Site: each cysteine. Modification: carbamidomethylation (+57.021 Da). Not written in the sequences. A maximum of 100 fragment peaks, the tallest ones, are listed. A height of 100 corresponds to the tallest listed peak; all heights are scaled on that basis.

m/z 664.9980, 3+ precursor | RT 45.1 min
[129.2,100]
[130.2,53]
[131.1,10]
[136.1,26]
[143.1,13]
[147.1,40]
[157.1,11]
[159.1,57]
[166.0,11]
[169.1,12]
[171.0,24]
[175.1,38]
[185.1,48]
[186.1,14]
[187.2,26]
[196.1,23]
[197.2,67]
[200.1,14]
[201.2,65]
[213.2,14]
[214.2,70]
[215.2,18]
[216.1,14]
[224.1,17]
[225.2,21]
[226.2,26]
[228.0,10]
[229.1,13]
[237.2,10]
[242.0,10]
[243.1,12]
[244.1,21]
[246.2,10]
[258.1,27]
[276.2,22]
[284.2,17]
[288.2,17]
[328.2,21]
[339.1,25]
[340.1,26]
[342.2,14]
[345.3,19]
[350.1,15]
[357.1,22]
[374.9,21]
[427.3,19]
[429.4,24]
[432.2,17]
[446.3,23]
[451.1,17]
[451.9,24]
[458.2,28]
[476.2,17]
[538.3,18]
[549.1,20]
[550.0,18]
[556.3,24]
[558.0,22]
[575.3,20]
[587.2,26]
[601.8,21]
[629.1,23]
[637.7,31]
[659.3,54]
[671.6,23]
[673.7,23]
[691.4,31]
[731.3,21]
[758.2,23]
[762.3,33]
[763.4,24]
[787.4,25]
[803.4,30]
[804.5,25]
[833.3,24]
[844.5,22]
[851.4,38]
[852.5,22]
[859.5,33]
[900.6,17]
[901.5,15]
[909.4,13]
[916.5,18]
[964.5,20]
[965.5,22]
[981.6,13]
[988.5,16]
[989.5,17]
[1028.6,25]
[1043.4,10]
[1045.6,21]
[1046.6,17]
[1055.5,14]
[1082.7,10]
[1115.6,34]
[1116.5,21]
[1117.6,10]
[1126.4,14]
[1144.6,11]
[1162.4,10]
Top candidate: QLDITDKSQIEEM(ox)GIEK (0.99)
PTMs: oxidation on M13; Elemental formula: C83H141N21O33S; Monoisotopic mass: 1991.9721 Da; Precursor mass error: +0.0 ppm; Cleavages seen: 8 of 16; Protein: Isoleucine--tRNA ligase (ileS, A0QX46); Order taken from the database: Q1-L2, T5-Q9, E11-M13, G14-I15
Marked peaks:
- 129.2: y1-H2O
- 147.1: y1
- 214.2: a2
- 224.1: b2-H2O or y4 2+
- 242.0: b2
- 258.1: y2-H2O
- 276.2: y2
- 339.1: b3-H2O
- 340.1: b3-NH3
- 357.1: b3
- 446.3: y4
- 575.3: y5-H2O
- 659.3: precursor-H2O 3+
- 762.3: y13 2+
- 833.3: y7-H2O
- 851.4: y7
- 852.5: y7 M+1
- 859.5: b15 2+
- 964.5: y8

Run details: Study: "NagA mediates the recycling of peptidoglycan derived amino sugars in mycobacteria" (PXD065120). The specimen is from Mycolicibacterium smegmatis. The sample: material: whole cells; medium: Middlebrook 7H9; time: mid-exponential phase (OD600 0.8); genotype: nagA deletion mutant. Enzyme used for proteolysis: trypsin. The experiment used Orbitrap Fusion as its mass spectrometer. Fragments were measured at unit resolution, so match them within 0.5 m/z.